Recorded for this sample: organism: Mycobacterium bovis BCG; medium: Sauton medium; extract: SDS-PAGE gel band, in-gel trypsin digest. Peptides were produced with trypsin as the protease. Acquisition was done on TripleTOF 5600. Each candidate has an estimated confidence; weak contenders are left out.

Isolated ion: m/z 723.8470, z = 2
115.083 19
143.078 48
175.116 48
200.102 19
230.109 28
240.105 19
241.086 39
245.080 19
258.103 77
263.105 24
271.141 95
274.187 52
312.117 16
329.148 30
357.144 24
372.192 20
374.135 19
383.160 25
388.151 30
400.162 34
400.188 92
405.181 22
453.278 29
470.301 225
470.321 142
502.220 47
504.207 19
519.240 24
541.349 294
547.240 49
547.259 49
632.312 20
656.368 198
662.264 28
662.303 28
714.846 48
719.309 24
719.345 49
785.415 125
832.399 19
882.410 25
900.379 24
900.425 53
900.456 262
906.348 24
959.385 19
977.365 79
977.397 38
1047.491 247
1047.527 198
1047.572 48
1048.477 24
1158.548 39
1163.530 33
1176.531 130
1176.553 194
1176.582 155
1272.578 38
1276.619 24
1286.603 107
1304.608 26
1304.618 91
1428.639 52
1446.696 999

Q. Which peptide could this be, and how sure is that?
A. AAQEFDEDAPVVR
Certainty: confident

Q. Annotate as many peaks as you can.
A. a2 = 115.08; b2 = 143.08; y1 = 175.12; int(AQ) = 200.10; int(DE) = 245.08; int(FD) = 263.11; b3 = 271.14; y2 = 274.19; int(AQE) = 329.15; a4 = 372.19; b4-NH3 = 383.16; b4 = 400.19; int(QEF) = 405.18; y4-NH3 = 453.28; y4 = 470.30; y5 = 541.35; b5 = 547.26; y6 = 656.37; b6 = 662.26; prec-H2O(2+) = 714.85; y7 = 785.42; y8-H2O = 882.41; y8 = 900.46; b8 = 906.35; b9-H2O = 959.39; b9 = 977.40; y9 = 1047.53; y10-H2O = 1158.55; y10 = 1176.55; b12 = 1272.58; y11-H2O = 1286.60; y11 = 1304.61; prec = 1446.70

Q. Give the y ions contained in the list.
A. y1, y2, y4, y5, y6, y7, y8, y9, y10 and y11.